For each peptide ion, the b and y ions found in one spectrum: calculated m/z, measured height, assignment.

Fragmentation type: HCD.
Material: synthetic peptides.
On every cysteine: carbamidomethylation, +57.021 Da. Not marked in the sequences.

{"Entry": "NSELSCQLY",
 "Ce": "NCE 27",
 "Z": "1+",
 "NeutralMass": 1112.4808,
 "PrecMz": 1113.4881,
 "mz_values": [932.414, 331.125, 819.330, 444.209, 531.241, 583.254, 202.082, 691.272, 423.224, 670.286, 182.081],
 "intensity_values": [1000, 780, 760, 640, 520, 500, 470, 310, 220, 130, 110],
 "assignment": ["b8", "b3", "b7", "b4", "b5", "y4", "b2", "b6", "y3", "y5", "y1"]}

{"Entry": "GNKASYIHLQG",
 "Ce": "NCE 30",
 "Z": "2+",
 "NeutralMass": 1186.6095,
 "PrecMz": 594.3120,
 "mz_values": [888.457, 817.420, 454.241, 436.225, 508.780, 371.204, 204.098, 871.442, 556.796, 317.182, 492.767, 734.383, 984.526, 172.072, 300.167, 567.325, 730.388, 1016.552, 458.236, 621.299, 565.801],
 "intensity_values": [1000, 800, 790, 770, 610, 540, 470, 430, 380, 300, 300, 290, 280, 180, 180, 170, 170, 150, 120, 120, 110],
 "assignment": ["y8", "y7", "y4", "b8++", "y9++", "b4", "y2", "b8", "b10++", "y3", "b9++", "b7", "b9", "b2", "b3", "y5", "y6", "y9", "b5", "b6", "y10++"]}

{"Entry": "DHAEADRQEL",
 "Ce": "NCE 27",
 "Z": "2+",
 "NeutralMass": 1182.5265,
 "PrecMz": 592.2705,
 "mz_values": [931.448, 253.093, 860.411, 526.723, 534.757, 324.130, 731.368, 453.173, 660.331, 545.304, 462.202, 524.210, 639.237, 795.338],
 "intensity_values": [1000, 820, 420, 300, 290, 260, 260, 120, 90, 80, 50, 40, 40, 30],
 "assignment": ["y8", "b2", "y7", "b9++", "y9++", "b3", "y6", "b4", "y5", "y4", "b8++", "b5", "b6", "b7"]}

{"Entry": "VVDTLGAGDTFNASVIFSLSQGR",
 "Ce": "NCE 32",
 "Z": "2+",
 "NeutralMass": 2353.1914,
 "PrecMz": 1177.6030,
 "mz_values": [794.416, 907.500, 647.347, 1093.600, 447.231, 1425.749, 1698.845, 1164.637, 1278.680, 1006.568, 1826.903, 1526.796, 415.219, 199.144, 232.140, 560.315, 360.199, 314.171, 1769.882, 1641.823, 175.119, 528.303],
 "intensity_values": [1000, 960, 790, 770, 630, 620, 570, 560, 560, 460, 430, 420, 410, 280, 260, 240, 120, 110, 110, 100, 90, 80],
 "assignment": ["y7", "y8", "y6", "y10", "y4", "y13", "y16", "y11", "y12", "y9", "y18", "y14", "b4", "b2", "y2", "y5", "y3", "b3", "y17", "y15", "y1", "b5"]}

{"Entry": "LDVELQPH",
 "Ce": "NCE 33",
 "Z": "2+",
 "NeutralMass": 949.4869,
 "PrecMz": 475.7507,
 "mz_values": [253.130, 229.118, 156.077, 623.315, 494.272, 722.383, 837.410, 381.188, 457.229, 328.187],
 "intensity_values": [1000, 380, 170, 120, 110, 110, 100, 50, 50, 40],
 "assignment": ["y2", "b2", "y1", "y5", "y4", "y6", "y7", "y3", "b4", "b3"]}

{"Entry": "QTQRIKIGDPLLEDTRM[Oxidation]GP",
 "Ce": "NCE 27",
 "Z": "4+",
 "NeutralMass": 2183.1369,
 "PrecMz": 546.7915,
 "mz_values": [625.864, 821.346, 692.303, 569.322, 520.796, 577.276, 682.406, 934.430, 379.884, 467.719, 116.071, 627.357, 690.365, 173.092, 411.177, 476.229, 622.346, 671.358, 346.655, 230.114, 320.127, 417.579, 455.273, 463.283, 498.288, 514.273, 746.928, 804.441, 1040.585, 289.142, 347.533],
 "intensity_values": [1000, 370, 340, 320, 210, 160, 150, 130, 120, 120, 110, 90, 70, 50, 50, 50, 40, 40, 30, 20, 20, 20, 20, 20, 20, 20, 20, 20, 20, 10, 10],
 "assignment": ["b11++", "y7", "y6", "b10++", "b9++", "y5", "b12++", "y8", "b10+++", "y8++", "y1", "b5", "b18+++", "y2", "y7++", "y4", "b16+++", "b17+++", "y6++", "b2", "y3", "b11+++", "b12+++", "b8++", "b13+++", "b4", "b13++", "b14++", "b9", "y5++", "b9+++"]}

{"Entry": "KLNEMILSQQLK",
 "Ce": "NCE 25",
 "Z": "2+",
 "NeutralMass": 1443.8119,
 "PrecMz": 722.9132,
 "mz_values": [716.430, 1203.640, 603.346, 729.396, 829.514, 960.555, 1316.724, 147.113, 842.480, 1185.630, 242.186, 616.312, 1057.571, 1298.714],
 "intensity_values": [1000, 1000, 750, 750, 750, 750, 750, 500, 500, 500, 250, 250, 250, 250],
 "assignment": ["y6", "y10", "y5", "b6", "y7", "y8", "y11", "y1", "b7", "b10", "b2", "b5", "b9", "b11"]}

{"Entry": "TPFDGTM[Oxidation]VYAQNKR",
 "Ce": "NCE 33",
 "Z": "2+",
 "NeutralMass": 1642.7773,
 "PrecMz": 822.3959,
 "mz_values": [779.416, 199.108, 878.484, 616.353, 175.119, 771.872, 461.203, 1183.589, 1298.616, 346.176, 545.315, 1025.520, 1445.684, 417.257, 649.812, 592.298, 1126.567, 723.346, 303.214, 518.225, 619.272, 766.308],
 "intensity_values": [1000, 810, 520, 500, 450, 450, 380, 280, 250, 240, 240, 210, 210, 200, 200, 190, 170, 160, 120, 110, 90, 70],
 "assignment": ["y6", "b2", "y7", "y5", "y1", "y13++", "b4", "y10", "y11", "b3", "y4", "y8", "y12", "y3", "y11++", "y10++", "y9", "y12++", "y2", "b5", "b6", "b7"]}

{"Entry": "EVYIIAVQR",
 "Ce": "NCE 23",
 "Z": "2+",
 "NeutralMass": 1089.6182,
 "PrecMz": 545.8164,
 "mz_values": [586.367, 473.283, 862.515, 699.451, 229.118, 392.182, 402.246, 431.761, 505.266, 303.178, 618.350, 350.229, 175.119, 689.387, 293.687],
 "intensity_values": [1000, 720, 550, 320, 250, 240, 180, 160, 160, 100, 60, 40, 30, 30, 10],
 "assignment": ["y5", "y4", "y7", "y6", "b2", "b3", "y3", "y7++", "b4", "y2", "b5", "y6++", "y1", "b6", "y5++"]}

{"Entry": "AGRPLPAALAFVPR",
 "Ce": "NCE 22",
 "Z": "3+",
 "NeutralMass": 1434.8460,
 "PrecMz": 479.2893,
 "mz_values": [518.309, 589.346, 734.431, 424.261, 367.719, 459.780, 371.240, 663.394, 847.515, 702.430, 272.172, 332.200, 295.176, 351.719, 495.304, 918.552, 296.682, 259.658, 773.467, 533.314, 471.282, 844.504],
 "intensity_values": [1000, 900, 880, 540, 490, 280, 250, 190, 160, 150, 120, 100, 90, 90, 70, 60, 50, 40, 40, 30, 20, 20],
 "assignment": ["y4", "y5", "b8", "b9++", "b8++", "b10++", "y3", "b7", "b9", "y6", "y2", "b7++", "y5++", "y6++", "b5", "b10", "b6++", "y4++", "y7", "b11++", "y9++", "y8"]}

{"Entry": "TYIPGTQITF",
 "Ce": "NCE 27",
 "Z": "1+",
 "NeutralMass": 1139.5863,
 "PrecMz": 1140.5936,
 "mz_values": [763.398, 761.383, 876.483, 874.467, 265.118, 378.202, 508.277, 633.324, 975.515],
 "intensity_values": [1000, 90, 90, 70, 60, 20, 20, 20, 20],
 "assignment": ["y7", "b7", "y8", "b8", "b2", "b3", "y4", "b6", "b9"]}

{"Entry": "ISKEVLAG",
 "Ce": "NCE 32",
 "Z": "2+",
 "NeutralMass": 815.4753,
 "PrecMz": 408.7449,
 "mz_values": [147.076, 557.329, 458.261, 201.123, 703.398, 616.366, 670.413, 329.218, 371.229, 260.160, 279.168, 359.229, 488.271],
 "intensity_values": [1000, 800, 390, 320, 250, 230, 190, 130, 70, 40, 40, 20, 20],
 "assignment": ["y2", "b5", "b4", "b2", "y7", "y6", "b6", "b3", "b7++", "y3", "b5++", "y4", "y5"]}

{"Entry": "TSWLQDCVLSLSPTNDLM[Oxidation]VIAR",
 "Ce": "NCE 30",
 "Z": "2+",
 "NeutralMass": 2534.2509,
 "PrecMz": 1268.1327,
 "mz_values": [1232.630, 1145.598, 1432.746, 1545.830, 1345.714, 359.240, 246.156, 375.166, 990.435, 488.250, 731.336, 718.428, 891.367, 175.119, 458.309, 1103.519, 605.344, 833.455, 947.498, 1190.551, 1644.899],
 "intensity_values": [1000, 830, 460, 320, 230, 170, 160, 160, 130, 120, 90, 80, 80, 70, 70, 70, 40, 30, 30, 30, 30],
 "assignment": ["y11", "y10", "y13", "y14", "y12", "y3", "y2", "b3", "b8", "b4", "b6", "y6", "b7", "y1", "y4", "b9", "y5", "y7", "y8", "b10", "y15"]}